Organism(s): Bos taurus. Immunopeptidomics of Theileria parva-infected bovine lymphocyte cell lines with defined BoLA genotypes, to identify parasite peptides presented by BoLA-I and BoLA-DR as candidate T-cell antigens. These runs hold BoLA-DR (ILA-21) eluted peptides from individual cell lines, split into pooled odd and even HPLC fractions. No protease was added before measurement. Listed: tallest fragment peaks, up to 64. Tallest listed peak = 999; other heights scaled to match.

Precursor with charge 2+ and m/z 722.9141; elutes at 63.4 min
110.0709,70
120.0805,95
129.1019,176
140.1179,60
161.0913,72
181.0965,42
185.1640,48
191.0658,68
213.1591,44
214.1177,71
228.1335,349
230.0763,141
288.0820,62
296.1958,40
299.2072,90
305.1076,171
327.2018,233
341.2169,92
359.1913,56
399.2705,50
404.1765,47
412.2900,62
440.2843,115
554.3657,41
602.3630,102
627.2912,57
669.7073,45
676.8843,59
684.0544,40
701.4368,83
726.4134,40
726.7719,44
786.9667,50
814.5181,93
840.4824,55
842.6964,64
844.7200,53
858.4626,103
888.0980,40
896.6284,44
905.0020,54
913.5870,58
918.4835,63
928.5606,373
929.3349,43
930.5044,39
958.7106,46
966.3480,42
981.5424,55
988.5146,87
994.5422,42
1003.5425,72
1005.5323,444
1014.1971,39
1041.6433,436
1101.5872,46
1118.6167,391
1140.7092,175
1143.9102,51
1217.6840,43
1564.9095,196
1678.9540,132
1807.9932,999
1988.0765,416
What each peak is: 191.0658 -> y2+ | 305.1076 -> y3+ | 404.1765 -> y4+ | 858.4626 -> y8+ | 1005.5323 -> y9+ | 1118.6167 -> y10+ | 1217.6840 -> y11+ | 228.1335 -> b3+ | 327.2018 -> b4+ | 440.2843 -> b5+ | 928.5606 -> b9+ | 1041.6433 -> b10+ | 1140.7092 -> b11+ | 288.0820 -> y3-NH3+ | 726.4134 -> y7-H2O+ | 988.5146 -> y9-NH3+ | 1101.5872 -> y10-NH3+ | 676.8843 -> b13-NH3++ | 299.2072 -> a4+ | 412.2900 -> a5+ | 185.1640 -> int(VL-CO) | 213.1591 -> int(VL) | 214.1177 -> int(VN) | 230.0763 -> int(ND) | 120.0805 -> Imm-F
Candidates, best first:
1) AGVVLFNKVLVNDG, 99%
PTMs: none; Theoretical neutral mass: 1443.8086 Da; Mass error: +3.5 ppm; Bonds covered: 8 of 13; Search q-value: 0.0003; Protein: EMILIN-2 (EMILIN2, A0A3Q1LL18); Residues: 945-958; Taxon: Bos taurus; Observed mass: 1443.814 Da
Probably mixed in: KDAGQISGLNVLRVINEPTAA (3+), giving 161.0913 -> y2+ | 359.1913 -> y4+ | 1564.9095 -> b15+ | 1678.9540 -> b16+ | 1807.9932 -> b17+